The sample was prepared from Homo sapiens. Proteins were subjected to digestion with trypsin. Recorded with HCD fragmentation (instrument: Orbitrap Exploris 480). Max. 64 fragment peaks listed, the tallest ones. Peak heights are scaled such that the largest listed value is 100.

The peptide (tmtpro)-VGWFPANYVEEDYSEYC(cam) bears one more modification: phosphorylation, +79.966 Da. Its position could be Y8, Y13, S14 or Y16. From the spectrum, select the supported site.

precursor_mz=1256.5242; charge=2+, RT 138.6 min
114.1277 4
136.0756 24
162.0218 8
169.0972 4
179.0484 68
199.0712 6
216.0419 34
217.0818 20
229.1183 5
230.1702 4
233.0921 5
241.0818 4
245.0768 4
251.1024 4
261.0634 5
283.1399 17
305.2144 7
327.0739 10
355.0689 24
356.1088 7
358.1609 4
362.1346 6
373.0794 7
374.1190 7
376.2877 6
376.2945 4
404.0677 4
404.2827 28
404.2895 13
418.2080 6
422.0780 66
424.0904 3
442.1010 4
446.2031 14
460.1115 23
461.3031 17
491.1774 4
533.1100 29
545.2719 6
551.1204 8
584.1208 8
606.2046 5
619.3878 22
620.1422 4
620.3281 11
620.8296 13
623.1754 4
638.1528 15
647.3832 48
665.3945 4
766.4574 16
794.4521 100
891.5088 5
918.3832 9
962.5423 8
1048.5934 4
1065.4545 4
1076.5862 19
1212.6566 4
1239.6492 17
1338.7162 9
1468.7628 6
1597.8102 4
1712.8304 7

The ions y(2) at 422.0780 and y(3) at 551.1204 fit Y16 and not S14. The observation of y(2) at 422.0780, y(3) at 551.1204 and y(4) at 638.1528 is consistent with Y16 and inconsistent with Y13. The fragment evidence, y(2) at 422.0780, y(4) at 638.1528 and b(8) at 1239.6492, agrees with Y16 but not with Y8. Y16 bears the modification, and the peptide is (tmtpro)-VGWFPANYVEEDYSEY(ph)C(cam).

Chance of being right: 99%
Peak identities: imm(Y) at 136.08, PA internal at 169.10, y(1) at 179.05, SE-H2O internal at 199.07, imm(Y(ph)) at 216.04, SE internal at 217.08, VE internal at 229.12, YS-H2O internal at 233.09, ED internal at 245.08, YS internal at 251.10, PAN internal at 283.14, whole tag at 305.21, EY(ph)-H2O internal at 355.07, EED-H2O internal at 356.11, VEE internal at 358.16, EY(ph) internal at 373.08, EED internal at 374.12, a(1) at 376.29, y(2)-H2O at 404.07, b(1) at 404.28, y(2) at 422.08, SEY(ph)-H2O internal at 442.10, PANY internal at 446.20, SEY(ph) internal at 460.11, b(2) at 461.30, y(3)-H2O at 533.11, PANYV internal at 545.27, y(3) at 551.12, a(3) at 619.39, y(4)-H2O at 620.14, YSEY(ph) internal at 623.18, y(4) at 638.15, b(3) at 647.38, a(4) at 766.46, b(4) at 794.45, b(5) at 891.51, b(6) at 962.54, a(7) at 1048.59, b(7) at 1076.59, b(8) at 1239.65, b(9) at 1338.72